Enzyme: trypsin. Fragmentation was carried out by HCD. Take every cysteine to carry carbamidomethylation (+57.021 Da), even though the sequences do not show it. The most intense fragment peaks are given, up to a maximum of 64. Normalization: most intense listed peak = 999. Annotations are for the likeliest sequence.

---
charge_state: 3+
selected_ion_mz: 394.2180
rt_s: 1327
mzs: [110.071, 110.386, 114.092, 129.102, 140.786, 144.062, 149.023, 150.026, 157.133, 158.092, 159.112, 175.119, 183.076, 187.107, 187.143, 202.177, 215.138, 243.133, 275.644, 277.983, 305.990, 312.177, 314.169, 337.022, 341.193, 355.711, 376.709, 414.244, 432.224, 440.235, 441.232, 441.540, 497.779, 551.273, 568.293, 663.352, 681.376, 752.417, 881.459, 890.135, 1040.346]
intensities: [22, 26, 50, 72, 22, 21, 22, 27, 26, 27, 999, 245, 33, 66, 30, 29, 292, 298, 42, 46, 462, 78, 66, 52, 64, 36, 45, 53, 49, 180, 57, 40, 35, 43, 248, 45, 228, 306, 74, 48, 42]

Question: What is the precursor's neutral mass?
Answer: 1179.632 Da; that is (m/z − 1.00728) times 3.

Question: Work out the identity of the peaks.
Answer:
175.119  y1
312.177  y2
440.235  y3
568.293  y4
681.376  y5
341.193  y5^2+
752.417  y6
376.709  y6^2+
881.459  y7
441.232  y7^2+
497.779  y8^2+
187.107  b2
158.092  y1-NH3
551.273  y4-NH3
432.224  y7-H2O^2+
159.112  a2
215.138  int(LE-CO)
243.133  int(LE)
314.169  int(LEA)
110.071  immonium H

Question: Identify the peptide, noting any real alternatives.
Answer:
1. SVLEALQQHR: very high, 99%

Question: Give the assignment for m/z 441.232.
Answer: At m/z 441.232 the ion is y7^2+, which denotes the last 7 residues (EALQQHR), charge 2+.

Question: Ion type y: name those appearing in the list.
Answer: y1, y2, y3, y4, y5, y6, y7 and y8.

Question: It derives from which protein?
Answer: Endonuclease 8-like 1 (NEIL1, Q96FI4), residues 196 to 205.

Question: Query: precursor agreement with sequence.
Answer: The calculated m/z comes out at 394.2193, for an error of -3.3 ppm.